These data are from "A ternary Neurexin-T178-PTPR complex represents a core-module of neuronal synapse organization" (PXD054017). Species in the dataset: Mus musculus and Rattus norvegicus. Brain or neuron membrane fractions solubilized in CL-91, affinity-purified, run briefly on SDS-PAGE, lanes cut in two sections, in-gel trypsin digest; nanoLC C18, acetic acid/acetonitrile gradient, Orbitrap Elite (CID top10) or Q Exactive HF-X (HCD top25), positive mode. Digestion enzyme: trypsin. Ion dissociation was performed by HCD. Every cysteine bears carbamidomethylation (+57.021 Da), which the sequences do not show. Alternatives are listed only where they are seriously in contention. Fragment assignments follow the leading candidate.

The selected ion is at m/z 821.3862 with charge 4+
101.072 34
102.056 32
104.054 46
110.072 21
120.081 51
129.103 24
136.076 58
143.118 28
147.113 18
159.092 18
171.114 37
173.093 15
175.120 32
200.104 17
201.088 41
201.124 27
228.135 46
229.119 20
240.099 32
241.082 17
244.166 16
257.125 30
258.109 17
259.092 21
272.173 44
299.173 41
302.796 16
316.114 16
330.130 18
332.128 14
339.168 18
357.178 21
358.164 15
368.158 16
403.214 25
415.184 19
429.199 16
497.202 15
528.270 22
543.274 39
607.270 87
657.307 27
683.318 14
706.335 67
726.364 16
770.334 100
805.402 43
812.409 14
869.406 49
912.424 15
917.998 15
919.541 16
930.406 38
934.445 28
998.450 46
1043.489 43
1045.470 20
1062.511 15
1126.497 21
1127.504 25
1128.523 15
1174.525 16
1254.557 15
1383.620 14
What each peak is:
y1 +R 175.120
y2 +P 272.173
y3 +M 403.214
y5 +GM(ox) 607.270
y6 +Y 770.334
y7 +V 869.406
y8 +E 998.450
y9 +Q 1126.497
y10 +Q 1254.557
b2 +VA 171.114
b4 +ED 415.184
b5 +L 528.270
b6 +E 657.307
b9 +SEG 930.406
b10 +L 1043.489
b11 +M 1174.525
y5-CH4SO 543.274
y6-CH4SO 706.335
y7-CH4SO 805.402
y8-CH4SO 934.445
y9-CH4SO 1062.511
a2 143.118
internal-AE-CO 173.093
internal-QA 200.104
internal-AE 201.088
internal-DL-CO 201.124
internal-VQ 228.135
internal-DL 229.119
internal-QE-H2O 240.099
internal-EE-H2O 241.082
internal-QQ 257.125
internal-QE 258.109
internal-EE 259.092
internal-VQA 299.173
internal-AED 316.114
internal-AEE 330.130
internal-MAE 332.128
internal-EVQ-H2O 339.168
internal-EVQ 357.178
internal-EDL 358.164
internal-AEDL 429.199
Imm-Q 101.072
Imm-E 102.056
Imm-M 104.054
Imm-Y 136.076
y9 13C 1127.504
Peptide call: VAEDLESEGLMAEEVQAVQQQEVYGM(ox)MPR, good; VAEDLESEGLMAEEVQAVQQQEVYGMM(ox)PR, speculative
The site of the modification is ambiguous.
Chemical formula: C137H220N36O51S3 | Theoretical neutral mass: 3281.4890 Da | Error: +8.1 ppm | Explained intensity: 81% | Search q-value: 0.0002 | Observed mass: 3281.516 Da | Residues the ladder does not order: V1-A2, E3-D4, S7-G9, A12-Q19, G25-M26